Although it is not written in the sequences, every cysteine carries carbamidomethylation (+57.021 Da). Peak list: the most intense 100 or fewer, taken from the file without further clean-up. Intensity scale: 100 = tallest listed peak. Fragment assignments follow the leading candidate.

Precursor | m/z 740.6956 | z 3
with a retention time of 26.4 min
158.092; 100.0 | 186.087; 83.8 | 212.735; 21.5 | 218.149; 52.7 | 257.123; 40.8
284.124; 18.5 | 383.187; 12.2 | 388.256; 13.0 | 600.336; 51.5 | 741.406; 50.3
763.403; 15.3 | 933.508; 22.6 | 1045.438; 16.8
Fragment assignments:
218.15: y(2) +AK
388.26: y(4) +AV
600.34: y(6) +PD
763.40: y(7) +Y
933.51: y(9) +GL
186.09: b(2) +NA
257.12: b(3) +A
1045.44: b(9)
158.09: a(2)
284.12: internal PDA
ID: NAAEVCREDGGKGLYPDAVAK [very likely]
Formula: C93H150N28O33S
Theoretical neutral mass: 2219.0641 Da
Precursor mass error: +0.4 ppm
Bond coverage: 8 of 20
Observed mass: 2219.065 Da
Residues whose order the peaks leave open: N1-A2, E4-D9, G10-K12, G13-L14, P16-D17, A18-V19, A20-K21

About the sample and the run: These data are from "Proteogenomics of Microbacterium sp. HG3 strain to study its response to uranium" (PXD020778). The sample was sourced from Microbacterium sp. Recorded for this sample: strain: HG3. Protein cleavage by trypsin. Data acquired on Q Exactive HF.